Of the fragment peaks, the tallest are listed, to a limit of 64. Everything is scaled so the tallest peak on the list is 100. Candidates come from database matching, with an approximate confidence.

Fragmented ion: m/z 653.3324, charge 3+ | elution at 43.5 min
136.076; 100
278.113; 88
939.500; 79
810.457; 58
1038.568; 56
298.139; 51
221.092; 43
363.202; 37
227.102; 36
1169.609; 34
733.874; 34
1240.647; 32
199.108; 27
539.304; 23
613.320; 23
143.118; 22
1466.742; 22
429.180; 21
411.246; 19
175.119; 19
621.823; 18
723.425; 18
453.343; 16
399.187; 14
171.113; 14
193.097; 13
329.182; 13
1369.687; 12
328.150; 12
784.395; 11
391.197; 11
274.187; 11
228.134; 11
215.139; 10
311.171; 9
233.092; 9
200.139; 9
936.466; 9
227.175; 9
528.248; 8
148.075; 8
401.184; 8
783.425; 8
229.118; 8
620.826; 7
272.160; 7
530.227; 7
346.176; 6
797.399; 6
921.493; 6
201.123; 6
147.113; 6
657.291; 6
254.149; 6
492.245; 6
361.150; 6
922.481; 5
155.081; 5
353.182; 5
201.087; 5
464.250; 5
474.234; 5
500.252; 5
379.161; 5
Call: YGGITPEAMVESALQHVR (almost certain)
Modifications: none; Formula: C85H136N24O27S; Calculated mass: 1956.9727 Da; Precursor mass error: +1.3 ppm; Share of listed intensity explained: 85%; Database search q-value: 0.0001; Precursor neutral mass: 1956.975 Da; Order not fixed by the main ion series: Y1-G2, A13-L14
Interpreted peaks:
136.076; 100 Y immonium
278.113; 88 b3
939.500; 79 y8
810.457; 58 y7
1038.568; 56 y9
298.139; 51 int(PEA)
221.092; 43 b2
363.202; 37 a4
227.102; 36 int(PE)
1169.609; 34 y10
733.874; 34 y13(2+)
1240.647; 32 y11
199.108; 27 int(TP)
539.304; 23 y4
613.320; 23 ?
143.118; 22 int(GI-CO)
1466.742; 22 y13
429.180; 21 int(PEAM)
411.246; 19 y3
175.119; 19 y1
621.823; 18 ?
723.425; 18 y6
453.343; 16 ?
399.187; 14 int(TPEA)
171.113; 14 int(GI)
193.097; 13 a2
329.182; 13 int(GGIT)
1369.687; 12 y12
328.150; 12 int(TPE)
784.395; 11 y14(2+)
391.197; 11 b4
274.187; 11 y2
228.134; 11 int(GGI)
215.139; 10 int(IT)
311.171; 9 ?
233.092; 9 ?
200.139; 9 ?
936.466; 9 ?
227.175; 9 ?
528.248; 8 int(PEAMV)
148.075; 8 ?
401.184; 8 ?
783.425; 8 ?
229.118; 8 int(VE)
620.826; 7 y11(2+)
272.160; 7 int(GIT)
530.227; 7 ?
346.176; 6 ?
797.399; 6 ?
921.493; 6 y8-H2O
201.123; 6 int(VE-CO)
147.113; 6 ?
657.291; 6 int(PEAMVE)
254.149; 6 int(GIT-H2O)
492.245; 6 b5
361.150; 6 ?
922.481; 5 y8-NH3
155.081; 5 ?
353.182; 5 ?
201.087; 5 int(EA)
464.250; 5 a5
474.234; 5 b5-H2O
500.252; 5 ?
379.161; 5 ?

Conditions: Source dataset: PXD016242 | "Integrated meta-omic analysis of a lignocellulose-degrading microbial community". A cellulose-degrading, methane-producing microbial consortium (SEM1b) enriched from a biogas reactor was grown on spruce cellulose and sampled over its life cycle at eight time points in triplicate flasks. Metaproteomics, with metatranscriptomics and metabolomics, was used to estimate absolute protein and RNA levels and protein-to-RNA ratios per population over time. Experimental condition: organism: SEM1b microbial consortium (Ruminiclostridium thermocellum, Coprothermobacter proteolyticus, Methanothermobacter thermautotrophicus and others); material: cells from culture; medium: spruce cellulose medium; time: 13 h. Protease used: trypsin. Note that the data were acquired on Q Exactive with HCD fragmentation.